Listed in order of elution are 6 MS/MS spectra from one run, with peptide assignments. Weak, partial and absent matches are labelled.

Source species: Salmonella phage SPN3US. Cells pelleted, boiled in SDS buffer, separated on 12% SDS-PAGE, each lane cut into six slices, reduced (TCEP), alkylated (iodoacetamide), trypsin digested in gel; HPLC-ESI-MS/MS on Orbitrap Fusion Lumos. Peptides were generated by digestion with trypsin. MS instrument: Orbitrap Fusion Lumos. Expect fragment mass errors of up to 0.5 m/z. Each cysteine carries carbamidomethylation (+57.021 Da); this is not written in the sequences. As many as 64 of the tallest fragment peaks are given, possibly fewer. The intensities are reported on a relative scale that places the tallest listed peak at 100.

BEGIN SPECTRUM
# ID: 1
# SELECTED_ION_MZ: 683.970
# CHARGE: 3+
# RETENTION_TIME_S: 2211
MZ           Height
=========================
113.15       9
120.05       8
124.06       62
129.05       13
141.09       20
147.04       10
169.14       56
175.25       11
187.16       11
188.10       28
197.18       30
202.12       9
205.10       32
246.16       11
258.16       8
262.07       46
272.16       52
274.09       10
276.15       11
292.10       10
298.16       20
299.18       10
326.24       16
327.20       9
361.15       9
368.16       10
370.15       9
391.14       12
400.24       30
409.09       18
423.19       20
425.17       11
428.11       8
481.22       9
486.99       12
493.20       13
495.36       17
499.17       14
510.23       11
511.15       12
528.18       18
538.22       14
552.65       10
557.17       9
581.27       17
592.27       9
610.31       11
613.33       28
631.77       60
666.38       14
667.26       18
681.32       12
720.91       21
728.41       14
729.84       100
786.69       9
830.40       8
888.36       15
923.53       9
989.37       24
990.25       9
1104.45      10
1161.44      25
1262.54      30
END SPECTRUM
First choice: GM(+15.99)GESNPVTGN(+0.98)TCDNVKPR
Confidence: very strong, 99%
Other possibilities: none close
Precursor neutral mass: 2048.888 Da
Peak labels:
ion	m/z
y2 +PR	272.16
y3 +K	400.24
y4 +V	499.17
y5 +N	613.33
y6 +D	728.41
y7 +C	888.36
y8 +T	989.37
y8^2	495.36
y9 +N(+0.98)	1104.45
y9^2	552.65
y10 +G	1161.44
y10^2	581.27
y11 +T	1262.54
y11^2	631.77
y12^2 +V	681.32
y13^2 +P	729.84
y15^2 +SN	830.40
y17^2 +GE	923.53
b2 +GM(+15.99)	205.10
b3 +G	262.07
b4 +E	391.14
b6 +SN	592.27
y8 13C	990.25

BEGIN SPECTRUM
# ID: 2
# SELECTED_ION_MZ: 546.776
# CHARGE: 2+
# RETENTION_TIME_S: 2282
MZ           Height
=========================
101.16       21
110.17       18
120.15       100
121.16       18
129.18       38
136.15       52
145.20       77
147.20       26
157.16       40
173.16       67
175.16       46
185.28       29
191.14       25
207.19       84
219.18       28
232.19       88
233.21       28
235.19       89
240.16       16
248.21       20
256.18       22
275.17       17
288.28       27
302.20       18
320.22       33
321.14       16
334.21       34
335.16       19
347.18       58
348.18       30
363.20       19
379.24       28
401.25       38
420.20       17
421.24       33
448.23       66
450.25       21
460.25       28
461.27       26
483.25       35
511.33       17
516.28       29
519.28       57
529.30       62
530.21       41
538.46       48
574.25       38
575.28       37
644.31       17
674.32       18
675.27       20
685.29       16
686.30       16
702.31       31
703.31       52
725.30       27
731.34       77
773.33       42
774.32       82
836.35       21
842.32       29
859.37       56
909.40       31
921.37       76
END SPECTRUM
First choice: TAFAQNLN(+0.98)GR
Confidence: very strong, 98%
Other possibilities: none close
Source protein: Virion structural protein (SPN3US_0142, G5DEN5)
Species: Salmonella phage
Precursor neutral mass: 1091.537 Da
Peak labels:
ion	m/z
y1 +R	175.16
y2 +G	232.19
y3 +N(+0.98)	347.18
y4 +L	460.25
y5 +N	574.25
y6 +Q	702.31
y7 +A	773.33
b2 +TA	173.16
b3 +F	320.22
b5 +AQ	519.28
y1-H2O	157.16
b3-H2O	302.20
a2	145.20
a4	363.20
imm F	120.15

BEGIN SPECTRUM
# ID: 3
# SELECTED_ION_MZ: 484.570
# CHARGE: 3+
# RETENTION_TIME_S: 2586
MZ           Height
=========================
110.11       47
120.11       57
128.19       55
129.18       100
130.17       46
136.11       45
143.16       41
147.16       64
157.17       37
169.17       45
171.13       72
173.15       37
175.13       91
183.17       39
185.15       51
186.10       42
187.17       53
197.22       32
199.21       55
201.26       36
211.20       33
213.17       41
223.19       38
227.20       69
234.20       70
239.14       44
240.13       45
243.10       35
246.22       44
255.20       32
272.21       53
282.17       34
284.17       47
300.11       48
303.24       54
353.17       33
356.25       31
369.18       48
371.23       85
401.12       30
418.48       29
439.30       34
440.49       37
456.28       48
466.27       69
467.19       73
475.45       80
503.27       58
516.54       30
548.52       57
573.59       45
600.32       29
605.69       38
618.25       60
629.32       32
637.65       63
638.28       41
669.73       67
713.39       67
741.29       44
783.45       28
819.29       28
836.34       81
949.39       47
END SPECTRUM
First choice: IGANM(+15.99)IW(+31.99)DAEKR
Confidence: strong, 90%
Other possibilities: none close
Precursor neutral mass: 1450.688 Da
Peak labels:
ion	m/z
y1 +R	175.13
y2 +K	303.24
y5 +DAE	618.25
y6 +W(+31.99)	836.34
y6^2	418.48
y11^2	669.73
b2 +IG	171.13
b4 +AN	356.25
y5-H2O	600.32
y6-NH3	819.29
a2	143.16
y7^2 or b8^2	475.45
y4 or b5	503.27
b8 or y7	949.39

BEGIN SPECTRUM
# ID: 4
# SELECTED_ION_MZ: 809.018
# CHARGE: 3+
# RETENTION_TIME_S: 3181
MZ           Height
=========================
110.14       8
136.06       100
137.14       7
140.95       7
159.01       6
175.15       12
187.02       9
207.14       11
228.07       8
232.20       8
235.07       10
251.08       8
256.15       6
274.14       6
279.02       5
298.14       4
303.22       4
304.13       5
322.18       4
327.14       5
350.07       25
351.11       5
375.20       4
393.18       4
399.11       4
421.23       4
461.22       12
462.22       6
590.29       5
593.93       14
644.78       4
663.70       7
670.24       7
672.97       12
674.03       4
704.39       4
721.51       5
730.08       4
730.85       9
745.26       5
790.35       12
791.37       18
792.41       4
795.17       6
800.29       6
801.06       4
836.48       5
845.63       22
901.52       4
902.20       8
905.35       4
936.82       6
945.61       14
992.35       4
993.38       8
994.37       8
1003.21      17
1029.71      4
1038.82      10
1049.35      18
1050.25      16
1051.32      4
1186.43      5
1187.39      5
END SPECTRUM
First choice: ADYADSLTEN(+0.98)GTHGSDSLESAQR
Confidence: strong, 95%
Other possibilities: none close
Precursor neutral mass: 2424.032 Da
Peak labels:
ion	m/z
y1 +R	175.15
y2 +Q	303.22
y4 +SA	461.22
y5 +E	590.29
y7 +SL	790.35
y8 +D	905.35
y9 +S	992.35
y10 +G	1049.35
y11 +H	1186.43
y11^2	593.93
y13^2 +GT	672.97
y16^2 +TEN(+0.98)	845.63
y18^2 +SL	945.61
y19^2 +D	1003.21
y20^2 +A	1038.82
b2 +AD	187.02
b3 +Y	350.07
b4 +A	421.23
a2	159.01
a3	322.18
a4	393.18
imm H	110.14
imm Y	136.06
b3 13C	351.11

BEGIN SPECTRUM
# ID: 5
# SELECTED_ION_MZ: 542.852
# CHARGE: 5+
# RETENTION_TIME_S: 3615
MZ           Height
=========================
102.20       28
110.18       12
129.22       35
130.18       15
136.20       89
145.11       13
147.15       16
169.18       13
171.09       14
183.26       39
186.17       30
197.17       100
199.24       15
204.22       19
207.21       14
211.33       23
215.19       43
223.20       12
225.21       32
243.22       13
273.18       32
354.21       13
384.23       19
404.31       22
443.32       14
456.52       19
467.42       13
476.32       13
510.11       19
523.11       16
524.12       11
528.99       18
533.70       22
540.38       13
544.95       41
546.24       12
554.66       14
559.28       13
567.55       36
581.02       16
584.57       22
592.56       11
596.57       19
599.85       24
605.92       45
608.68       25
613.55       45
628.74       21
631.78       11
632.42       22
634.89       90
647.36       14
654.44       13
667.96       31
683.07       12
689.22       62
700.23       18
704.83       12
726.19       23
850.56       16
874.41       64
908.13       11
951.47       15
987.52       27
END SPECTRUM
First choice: ELESGQYSDGDKHAFDQM(+15.99)LHSLGK via the M+2 peak
Confidence: very strong, 99%
Other possibilities: none close
Precursor neutral mass: 2709.224 Da (M+2 peak)
Peak labels:
ion	m/z
y1 +K	147.15
y2 +G	204.22
y4 +SL	404.31
y6 +LH	654.44
y10^2	596.57
y12^2 +HA	700.23
y12^3	467.42
y13^3 +K	510.11
y15^2 +GD	850.56
y15^3	567.55
y16^2 +D	908.13
y16^3	605.92
y17^2 +S	951.47
y17^3	634.89
y18^3 +Y	689.22
b2 +EL	243.22
y1-H2O	129.22
y2-H2O	186.17
b2-H2O	225.21
b3-H2O	354.21
a2	215.19
imm H	110.18
imm Y	136.20

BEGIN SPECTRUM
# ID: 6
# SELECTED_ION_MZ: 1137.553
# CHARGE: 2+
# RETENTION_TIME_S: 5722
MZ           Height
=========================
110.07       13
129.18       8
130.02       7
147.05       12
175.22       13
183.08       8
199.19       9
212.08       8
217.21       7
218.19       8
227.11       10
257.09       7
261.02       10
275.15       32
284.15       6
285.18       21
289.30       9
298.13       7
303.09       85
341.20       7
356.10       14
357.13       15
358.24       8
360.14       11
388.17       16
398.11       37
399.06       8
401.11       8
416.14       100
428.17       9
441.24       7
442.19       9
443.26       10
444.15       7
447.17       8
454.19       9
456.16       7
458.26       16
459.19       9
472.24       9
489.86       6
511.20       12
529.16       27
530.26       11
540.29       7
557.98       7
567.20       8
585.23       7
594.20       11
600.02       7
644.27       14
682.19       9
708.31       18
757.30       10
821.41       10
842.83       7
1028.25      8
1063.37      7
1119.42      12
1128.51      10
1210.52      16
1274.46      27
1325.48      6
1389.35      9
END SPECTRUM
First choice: (+42.01)-EMLIADGIDPNELLNSM(+15.99)AAAK
Confidence: moderate, 80%
Other possibilities: none of these (very weak, 20%)
Precursor neutral mass: 2273.091 Da
Peak labels:
ion	m/z
y1 +K	147.05
y2 +A	218.19
y4 +AA	360.14
y6 +SM(+15.99)	594.20
y7 +N	708.31
y8 +L	821.41
y10 +EL	1063.37
y12 +PN	1274.46
b2 +(+42.01)-EM	303.09
b3 +L	416.14
b4 +I	529.16
b2-H2O	285.18
b3-H2O	398.11
b4-H2O	511.20
a2	275.15
a3	388.17
precursor-H2O^2	1128.51
b3-H2O 13C	399.06
b4 13C	530.26